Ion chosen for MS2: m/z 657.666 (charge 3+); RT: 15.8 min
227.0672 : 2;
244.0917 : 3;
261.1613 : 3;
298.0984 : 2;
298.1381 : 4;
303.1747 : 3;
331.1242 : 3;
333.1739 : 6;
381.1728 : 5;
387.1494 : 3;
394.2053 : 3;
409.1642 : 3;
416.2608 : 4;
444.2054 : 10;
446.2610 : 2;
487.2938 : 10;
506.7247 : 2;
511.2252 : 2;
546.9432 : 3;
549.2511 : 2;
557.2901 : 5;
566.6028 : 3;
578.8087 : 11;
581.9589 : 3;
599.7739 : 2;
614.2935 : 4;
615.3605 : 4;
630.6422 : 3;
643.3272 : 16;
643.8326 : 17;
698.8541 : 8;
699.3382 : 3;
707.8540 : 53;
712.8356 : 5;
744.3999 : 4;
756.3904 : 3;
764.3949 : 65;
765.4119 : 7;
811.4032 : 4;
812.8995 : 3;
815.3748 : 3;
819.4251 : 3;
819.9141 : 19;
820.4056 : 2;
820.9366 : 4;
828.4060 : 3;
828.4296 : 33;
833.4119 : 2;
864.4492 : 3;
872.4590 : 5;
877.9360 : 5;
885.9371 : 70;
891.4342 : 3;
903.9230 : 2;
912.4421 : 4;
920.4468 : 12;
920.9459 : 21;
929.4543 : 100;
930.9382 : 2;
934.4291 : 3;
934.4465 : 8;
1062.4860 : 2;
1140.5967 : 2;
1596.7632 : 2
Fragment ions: 303.17 [y2 +QR] | 416.26 [y3 +L] | 487.29 [y4 +A] | 615.36 [y5 +Q] | 744.40 [y6 +E] | 872.46 [y7 +Q] | 578.81 [y9++ +QR] | 643.33 [y10++ +E] | 707.85 [y11++ +E] | 764.39 [y12++ +L] | 828.43 [y13++ +Q] | 885.94 [y14++ +D] | 929.45 [y15++ +S] | 444.21 [b4] | 557.29 [b5 +L] | 815.37 [b7 +EE] | 614.29 [b10++ +QRQ] | 698.85 [y11-H2O++] | 699.34 [y11-NH3++] | 819.43 [y13-H2O++] | 819.91 [y13-NH3++] | 920.45 [y15-H2O++] | 920.95 [y15-NH3++] | 298.14 [b3-H2O] | 244.09 [internal DQ] | 331.12 [internal SDQ] | 387.15 [internal EEQ] | 643.83 [y10++ M+1]
Assignment: LSDQLEEQRQEQALQR (0.99)
Modifications: none | Chemical formula: C80H135N27O31 | Monoisotopic mass: 1969.9817 Da | Backbone bonds with an ion: 13 of 15 | From protein: Nesprin-1 (Syne1, Q6ZWR6) | Position in protein: 6081-6096 | Stretches of unproven order: Q8-R9, Q15-R16

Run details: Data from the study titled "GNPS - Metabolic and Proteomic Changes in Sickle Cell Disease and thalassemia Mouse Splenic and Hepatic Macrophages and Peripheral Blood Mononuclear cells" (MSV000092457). The biological source of the sample is Mus musculus. The sample: material: spleen macrophages; health: beta-thalassemia; genotype: Hbbth3/+ (heterozygous beta1/beta2 globin deletion). For digestion, trypsin was used. The instrument used was timsTOF Pro 2.